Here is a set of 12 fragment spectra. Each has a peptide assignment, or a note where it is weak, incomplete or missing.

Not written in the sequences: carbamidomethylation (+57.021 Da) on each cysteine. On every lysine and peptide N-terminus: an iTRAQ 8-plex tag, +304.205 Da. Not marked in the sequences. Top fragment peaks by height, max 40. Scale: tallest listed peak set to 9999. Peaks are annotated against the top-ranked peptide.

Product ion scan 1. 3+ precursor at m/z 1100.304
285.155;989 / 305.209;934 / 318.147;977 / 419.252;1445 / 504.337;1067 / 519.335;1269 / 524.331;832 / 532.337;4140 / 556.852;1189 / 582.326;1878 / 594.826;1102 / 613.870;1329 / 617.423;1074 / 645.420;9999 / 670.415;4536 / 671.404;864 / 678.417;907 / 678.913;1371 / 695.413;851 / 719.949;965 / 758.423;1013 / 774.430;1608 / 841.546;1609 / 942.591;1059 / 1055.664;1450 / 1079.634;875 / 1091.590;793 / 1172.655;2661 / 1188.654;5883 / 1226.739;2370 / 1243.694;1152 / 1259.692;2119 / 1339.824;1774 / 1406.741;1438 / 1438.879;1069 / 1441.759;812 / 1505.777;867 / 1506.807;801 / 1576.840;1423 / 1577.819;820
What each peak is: -
Proposed sequence: not identified
Measured neutral mass: 3297.890 Da

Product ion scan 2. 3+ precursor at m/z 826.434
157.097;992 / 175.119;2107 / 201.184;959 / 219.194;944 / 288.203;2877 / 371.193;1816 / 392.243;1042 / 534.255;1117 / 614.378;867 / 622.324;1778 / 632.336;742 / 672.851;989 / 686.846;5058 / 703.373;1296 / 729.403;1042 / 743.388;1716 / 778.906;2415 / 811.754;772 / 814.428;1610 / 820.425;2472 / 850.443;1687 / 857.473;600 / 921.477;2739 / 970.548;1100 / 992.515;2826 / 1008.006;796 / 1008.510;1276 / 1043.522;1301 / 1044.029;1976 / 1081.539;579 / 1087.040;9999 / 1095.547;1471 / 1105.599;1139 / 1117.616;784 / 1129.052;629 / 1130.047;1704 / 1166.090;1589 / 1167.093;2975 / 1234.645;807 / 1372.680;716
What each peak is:
y1	175.119
y2	288.203
y5	632.336
y6	703.373
y7	850.443
y8	921.477
y9	992.515
y10	1105.599
y11	1234.645
y19++	1008.006
y20++	1043.522
b1	392.243
b11	1372.680
precursor-H2O+++	820.425
y19++ isotope	1008.510
y20++ isotope	1044.029
Proposed sequence: SASSGLATLEEIAAFATNELR + a sodium ion in place of a proton (+21.982 Da) (site open)
Reliability: strong, 90%
Source protein: ABC transporter domain-containing protein (PTTT1_LOCUS16744, A0A8J9X2W3) | Protein's organism: Phaeodactylum tricornutum | Measured neutral mass: 2476.280 Da

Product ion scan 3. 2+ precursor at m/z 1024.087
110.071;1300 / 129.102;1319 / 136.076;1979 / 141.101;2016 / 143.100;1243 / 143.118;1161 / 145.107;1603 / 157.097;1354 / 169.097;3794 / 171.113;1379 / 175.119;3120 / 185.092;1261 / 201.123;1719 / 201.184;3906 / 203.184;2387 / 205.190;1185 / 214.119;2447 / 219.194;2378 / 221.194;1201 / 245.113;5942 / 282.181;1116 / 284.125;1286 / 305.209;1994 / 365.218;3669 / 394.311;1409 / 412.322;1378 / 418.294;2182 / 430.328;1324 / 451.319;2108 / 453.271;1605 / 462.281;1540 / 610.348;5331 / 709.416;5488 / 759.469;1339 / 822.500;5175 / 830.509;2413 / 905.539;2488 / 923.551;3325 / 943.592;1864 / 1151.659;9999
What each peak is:
y2	245.113
b3	610.348
b4	709.416
b5	822.500
b6	923.551
b8	1151.659
b6-H2O	905.539
int. PAL	282.181
int. DPA	284.125
cleaved tag	305.209
Proposed sequence: SFAVLTLDPALTVAVPE
Reliability: strong, 90%
Monoisotopic mass: 2046.1556 Da | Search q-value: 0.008 | Source protein: Uncharacterized protein (PTTT1_LOCUS39312, A0A8J9TIT4) | Protein's organism: Phaeodactylum tricornutum | Measured neutral mass: 2046.159 Da | Termini: one end was not made by the enzyme

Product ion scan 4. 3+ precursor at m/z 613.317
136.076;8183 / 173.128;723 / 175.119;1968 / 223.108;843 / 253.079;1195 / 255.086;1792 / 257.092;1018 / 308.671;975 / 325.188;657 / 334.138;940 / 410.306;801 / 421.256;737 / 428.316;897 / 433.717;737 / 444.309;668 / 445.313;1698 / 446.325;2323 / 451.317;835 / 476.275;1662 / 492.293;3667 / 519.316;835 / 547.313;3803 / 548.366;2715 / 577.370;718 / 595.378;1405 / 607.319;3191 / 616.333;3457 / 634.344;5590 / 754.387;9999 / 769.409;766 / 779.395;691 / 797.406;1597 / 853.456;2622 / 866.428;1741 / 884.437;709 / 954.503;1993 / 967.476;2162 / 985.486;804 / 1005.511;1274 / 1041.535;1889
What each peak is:
y1	175.119
y3	421.256
y4	492.293
y5	607.319
y6	754.387
y7	853.456
y8	954.503
y9	1041.535
b3	476.275
b4	547.313
b5	634.344
b6	797.406
b7	884.437
b8	985.486
b5-H2O	616.333
b6-H2O	779.395
b7-H2O	866.428
b8-H2O	967.476
a4	519.316
a6	769.409
int. FDA	334.138
Imm-Y	136.076
Proposed sequence: GGGASYSTVFDAFVR
Reliability: very strong, 99%
Monoisotopic mass: 1836.9313 Da | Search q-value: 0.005 | Source protein: Iron starvation induced protein (ISIP2A, B7FYL2) | Protein's organism: Phaeodactylum tricornutum | Measured neutral mass: 1836.929 Da | Termini: one end was not made by the enzyme

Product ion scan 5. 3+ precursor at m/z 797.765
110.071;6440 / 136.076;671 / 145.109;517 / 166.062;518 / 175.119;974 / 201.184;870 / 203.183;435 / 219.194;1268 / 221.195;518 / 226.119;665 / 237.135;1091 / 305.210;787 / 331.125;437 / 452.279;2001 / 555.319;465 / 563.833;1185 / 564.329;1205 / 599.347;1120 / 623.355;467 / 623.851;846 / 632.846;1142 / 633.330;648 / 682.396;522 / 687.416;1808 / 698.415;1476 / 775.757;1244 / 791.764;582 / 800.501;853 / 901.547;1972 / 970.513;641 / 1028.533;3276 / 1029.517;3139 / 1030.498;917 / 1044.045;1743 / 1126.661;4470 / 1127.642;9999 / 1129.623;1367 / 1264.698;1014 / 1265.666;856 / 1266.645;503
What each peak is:
y1	175.119
y6	687.416
y7	800.501
y8	901.547
y10	1127.642
y10++	564.329
y11	1264.698
y12++	682.396
y17++	970.513
b1	452.279
b2	599.347
b3	698.415
b6	1028.533
b8++	632.846
y10-H2O++	555.319
y11-H2O++	623.851
precursor-H2O+++	791.764
int. VH	237.135
int. SQD	331.125
Imm-H	110.071
cleaved tag	305.210
Proposed sequence: FFVSQDVHPQ(deam)TIGLIQTR
Reliability: moderate, 65%
Other candidates: FFVSQ(deam)DVHPQTIGLIQTR [very weak, 10%]
Positional isomers that this scan does not fully resolve.
Measured neutral mass: 2390.273 Da

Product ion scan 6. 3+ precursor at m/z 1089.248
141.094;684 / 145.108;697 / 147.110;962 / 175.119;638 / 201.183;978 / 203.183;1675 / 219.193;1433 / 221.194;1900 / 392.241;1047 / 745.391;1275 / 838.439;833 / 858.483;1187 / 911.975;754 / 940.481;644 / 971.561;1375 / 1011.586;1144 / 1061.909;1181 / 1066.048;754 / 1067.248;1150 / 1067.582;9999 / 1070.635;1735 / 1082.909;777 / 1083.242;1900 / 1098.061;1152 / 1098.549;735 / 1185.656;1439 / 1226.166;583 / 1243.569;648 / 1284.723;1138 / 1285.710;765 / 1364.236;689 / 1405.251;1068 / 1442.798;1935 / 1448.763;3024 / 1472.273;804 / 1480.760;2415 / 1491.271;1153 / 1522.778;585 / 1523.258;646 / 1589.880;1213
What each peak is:
y1	175.119
y7	745.391
y8	858.483
y9	971.561
y10	1070.635
y11	1185.656
y12	1284.723
y14	1442.798
y15	1589.880
y16++	1011.586
b1	392.241
b8	1243.569
b9++	838.439
b10++	911.975
b11++	940.481
b14++	1098.061
y17-NH3++	1067.582
precursor-H2O+++	1082.909
precursor-NH3+++	1083.242
Proposed sequence: SM(ox)FEEAVEKFGTVDVLINNAGITR via the M+1 peak
Reliability: very strong, 99%
Monoisotopic mass: 3263.7321 Da | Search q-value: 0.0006 | Source protein: 3-oxoacyl-[acyl-carrier-protein] reductase (FABG, B7G1R8) | Protein's organism: Phaeodactylum tricornutum | Measured neutral mass: 3264.722 Da (M+1 peak)

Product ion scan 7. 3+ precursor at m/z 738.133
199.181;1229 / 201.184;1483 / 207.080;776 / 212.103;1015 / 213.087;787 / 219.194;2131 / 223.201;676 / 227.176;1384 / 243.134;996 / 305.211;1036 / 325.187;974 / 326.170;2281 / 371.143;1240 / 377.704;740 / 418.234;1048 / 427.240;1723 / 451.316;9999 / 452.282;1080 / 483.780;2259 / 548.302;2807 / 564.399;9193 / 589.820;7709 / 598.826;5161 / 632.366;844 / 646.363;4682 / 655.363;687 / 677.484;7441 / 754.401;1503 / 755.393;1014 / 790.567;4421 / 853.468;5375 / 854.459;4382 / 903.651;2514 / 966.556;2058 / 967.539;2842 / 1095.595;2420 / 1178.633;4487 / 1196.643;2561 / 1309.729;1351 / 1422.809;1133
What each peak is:
y1	451.316
y2	564.399
y3	677.484
y4	790.567
y5	903.651
b1	452.282
b4	754.401
b5	853.468
b6	966.556
b7	1095.595
b8	1196.643
b9	1309.729
b10	1422.809
b8-H2O	1178.633
int. LL-CO	199.181
int. LL	227.176
int. LQ(deam)	243.134
cleaved tag	305.211
Proposed sequence: FSNTVLQ(deam)TLLILLK
Reliability: very strong, 99%
Monoisotopic mass: 2211.3704 Da | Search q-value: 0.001 | Source protein: Vesicle-fusing ATPase (PHATRDRAFT_12620, B7G0L9) | Protein's organism: Phaeodactylum tricornutum | Measured neutral mass: 2211.377 Da

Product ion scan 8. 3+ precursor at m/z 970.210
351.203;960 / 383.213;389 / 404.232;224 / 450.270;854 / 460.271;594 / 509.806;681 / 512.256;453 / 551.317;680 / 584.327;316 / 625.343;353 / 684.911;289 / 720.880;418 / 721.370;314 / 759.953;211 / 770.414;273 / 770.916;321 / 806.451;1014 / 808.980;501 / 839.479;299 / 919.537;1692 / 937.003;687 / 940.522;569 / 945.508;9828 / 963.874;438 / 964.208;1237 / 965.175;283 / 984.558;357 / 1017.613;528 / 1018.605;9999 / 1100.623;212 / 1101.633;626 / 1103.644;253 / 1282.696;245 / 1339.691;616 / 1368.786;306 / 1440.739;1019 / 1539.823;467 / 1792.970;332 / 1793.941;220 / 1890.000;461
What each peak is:
y3	383.213
y4	512.256
y5	625.343
y7	839.479
y8	940.522
y10++	584.327
y11	1282.696
y12	1339.691
y13	1440.739
y13++	720.880
y14	1539.823
y14++	770.414
y17	1792.970
y18	1890.000
y18++	945.508
b5	806.451
b6	919.537
b7	1018.605
b11	1368.786
y18-NH3++	937.003
precursor-H2O+++	963.874
precursor-NH3+++	964.208
int. VPPG	351.203
int. PPGVV	450.270
int. PPGVVT	551.317
y14++ isotope	770.916
Proposed sequence: ATITDLVPPGVVTGDNLTTLLEHAR via the M+1 peak
Reliability: very strong, 99%
Monoisotopic mass: 2906.6020 Da | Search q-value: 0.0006 | Source protein: Fructose-bisphosphate aldolase (PTTT1_LOCUS17934, A0A8J9S555) | Protein's organism: Phaeodactylum tricornutum | Measured neutral mass: 2907.608 Da (M+1 peak)

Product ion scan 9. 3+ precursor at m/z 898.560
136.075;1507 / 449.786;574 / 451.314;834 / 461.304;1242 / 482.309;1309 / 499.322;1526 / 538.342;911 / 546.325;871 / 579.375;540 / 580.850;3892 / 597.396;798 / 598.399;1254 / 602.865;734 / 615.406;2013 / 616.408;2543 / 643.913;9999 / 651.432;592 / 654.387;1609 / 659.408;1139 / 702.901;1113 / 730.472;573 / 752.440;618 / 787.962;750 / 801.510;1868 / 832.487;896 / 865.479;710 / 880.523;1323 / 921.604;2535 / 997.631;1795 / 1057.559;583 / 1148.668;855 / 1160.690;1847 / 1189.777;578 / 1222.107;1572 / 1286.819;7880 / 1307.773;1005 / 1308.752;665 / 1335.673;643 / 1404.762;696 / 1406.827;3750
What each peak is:
y4	482.309
y11	1189.777
y12	1286.819
y12++	643.913
b4	730.472
b5	801.510
b7	997.631
b8	1160.690
b9	1307.773
b10	1406.827
y10-NH3++	538.342
Imm-Y	136.075
Proposed sequence: AILQAPVYFVPPLLLTAVPPIR via the M+1 peak
Reliability: strong, 90%
Monoisotopic mass: 2691.6398 Da | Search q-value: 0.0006 | Source protein: Sidoreflexin (PTTT1_LOCUS8710, A0A8J9SXF3) | Protein's organism: Phaeodactylum tricornutum | Measured neutral mass: 2692.658 Da (M+1 peak)

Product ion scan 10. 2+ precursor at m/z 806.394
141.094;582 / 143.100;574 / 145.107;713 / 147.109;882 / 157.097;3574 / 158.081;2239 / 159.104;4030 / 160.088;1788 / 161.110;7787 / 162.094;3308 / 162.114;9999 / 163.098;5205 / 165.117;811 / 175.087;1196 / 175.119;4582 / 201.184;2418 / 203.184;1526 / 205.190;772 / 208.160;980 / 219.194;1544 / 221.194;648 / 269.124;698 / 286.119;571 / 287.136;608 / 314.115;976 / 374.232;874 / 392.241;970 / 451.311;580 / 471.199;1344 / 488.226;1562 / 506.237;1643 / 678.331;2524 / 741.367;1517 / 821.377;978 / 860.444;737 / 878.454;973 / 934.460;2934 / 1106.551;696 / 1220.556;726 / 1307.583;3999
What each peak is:
y1	175.119
y3	506.237
y6	821.377
y7	934.460
y10	1220.556
b1	392.241
b4	678.331
b6	878.454
b8	1106.551
y2-NH3	287.136
y3-H2O	488.226
b6-H2O	860.444
Proposed sequence: SNGDISVEW(ox)ER
Reliability: moderate, 75%
Measured neutral mass: 1610.773 Da

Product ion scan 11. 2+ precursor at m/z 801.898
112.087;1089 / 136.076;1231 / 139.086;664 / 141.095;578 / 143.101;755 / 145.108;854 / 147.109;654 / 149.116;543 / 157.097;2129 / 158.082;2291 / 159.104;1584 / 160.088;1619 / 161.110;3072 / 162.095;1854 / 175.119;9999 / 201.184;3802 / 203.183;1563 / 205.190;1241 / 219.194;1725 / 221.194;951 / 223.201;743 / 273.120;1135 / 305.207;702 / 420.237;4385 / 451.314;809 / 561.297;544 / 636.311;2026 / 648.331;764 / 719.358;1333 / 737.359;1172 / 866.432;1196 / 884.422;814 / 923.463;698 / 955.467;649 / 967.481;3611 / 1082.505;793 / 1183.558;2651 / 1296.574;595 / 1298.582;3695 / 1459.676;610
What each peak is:
y1	175.119
y5	561.297
y6	648.331
y7	719.358
y8	866.432
y9	967.481
y10	1082.505
y11	1183.558
b1	420.237
b3	636.311
b4	737.359
b5	884.422
b6	955.467
y2-NH3	273.120
Imm-R-NH3	112.087
Proposed sequence: DTN(deam)TFASASLDR
Reliability: very strong, 99%
Monoisotopic mass: 1601.7840 Da | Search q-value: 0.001 | Source protein: Beta'-coat protein (PTTT1_LOCUS12462, A0A8J9X1M2) | Protein's organism: Phaeodactylum tricornutum | Measured neutral mass: 1601.781 Da

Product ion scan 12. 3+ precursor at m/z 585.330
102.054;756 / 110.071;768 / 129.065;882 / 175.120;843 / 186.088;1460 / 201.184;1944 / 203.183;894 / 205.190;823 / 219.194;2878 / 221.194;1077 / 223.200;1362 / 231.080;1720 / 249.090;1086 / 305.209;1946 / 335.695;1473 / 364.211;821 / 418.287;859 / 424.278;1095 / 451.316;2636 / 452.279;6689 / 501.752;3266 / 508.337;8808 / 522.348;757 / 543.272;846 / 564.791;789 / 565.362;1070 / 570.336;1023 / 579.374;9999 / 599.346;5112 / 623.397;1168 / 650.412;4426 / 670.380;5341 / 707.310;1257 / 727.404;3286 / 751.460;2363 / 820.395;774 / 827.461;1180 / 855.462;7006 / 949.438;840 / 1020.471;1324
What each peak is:
y1	451.316
y2	508.337
y3	579.374
y4	650.412
y5	751.460
b1	452.279
b2	599.346
b3	670.380
b4	727.404
b5	855.462
int. AG	129.065
int. GQ	186.088
int. M(ox)T-H2O	231.080
int. M(ox)T	249.090
cleaved tag	305.209
Proposed sequence: FFAGQM(ox)TAAGK via the M+1 peak
Reliability: very strong, 99%
Monoisotopic mass: 1751.9490 Da | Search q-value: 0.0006 | Measured neutral mass: 1752.968 Da (M+1 peak)

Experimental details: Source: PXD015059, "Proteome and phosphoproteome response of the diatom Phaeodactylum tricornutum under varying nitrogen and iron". Source organism: Phaeodactylum tricornutum. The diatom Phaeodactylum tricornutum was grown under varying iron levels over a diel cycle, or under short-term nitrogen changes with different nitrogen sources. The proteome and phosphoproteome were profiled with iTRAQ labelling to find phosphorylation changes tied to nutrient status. Peptides were generated by digestion with trypsin. Data acquired on LTQ Orbitrap Velos.